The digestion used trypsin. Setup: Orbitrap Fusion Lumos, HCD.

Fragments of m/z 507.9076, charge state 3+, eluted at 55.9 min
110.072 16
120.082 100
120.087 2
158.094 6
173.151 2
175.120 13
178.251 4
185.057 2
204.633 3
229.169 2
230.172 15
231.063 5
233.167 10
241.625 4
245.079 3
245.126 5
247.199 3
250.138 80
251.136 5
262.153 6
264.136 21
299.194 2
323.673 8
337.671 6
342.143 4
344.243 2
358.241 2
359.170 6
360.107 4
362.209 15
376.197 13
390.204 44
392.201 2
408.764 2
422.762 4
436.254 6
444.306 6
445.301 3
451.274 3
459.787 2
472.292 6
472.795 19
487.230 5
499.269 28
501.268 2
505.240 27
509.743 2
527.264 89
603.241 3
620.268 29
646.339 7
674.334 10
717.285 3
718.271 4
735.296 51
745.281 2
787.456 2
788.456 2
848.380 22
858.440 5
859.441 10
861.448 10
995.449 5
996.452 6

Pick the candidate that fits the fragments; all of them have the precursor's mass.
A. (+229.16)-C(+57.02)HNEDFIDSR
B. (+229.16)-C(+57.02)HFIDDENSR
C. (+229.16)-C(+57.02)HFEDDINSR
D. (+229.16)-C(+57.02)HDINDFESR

B, i.e. (+229.16)-C(+57.02)HFIDDENSR.

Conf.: 99%
Peaks accounted for:
110.072  imm. H
120.082  imm. F
158.094  y(1)-NH3
175.120  y(1)
230.172  intact tag
231.063  DD internal
245.079  DE internal
245.126  y(2)-NH3
262.153  y(2)
264.136  b(2)^2+
337.671  b(3)^2+
359.170  y(3)-NH3
360.107  DDE internal
362.209  a(1)
376.197  y(3)
390.204  b(1)
487.230  y(4)-H2O
499.269  a(2)
505.240  y(4)
527.264  b(2)
603.241  y(5)-NH3
620.268  y(5)
646.339  a(3)
674.334  b(3)
717.285  y(6)-H2O
718.271  y(6)-NH3
735.296  y(6)
848.380  y(7)
995.449  y(8)
996.452  y(8) iso1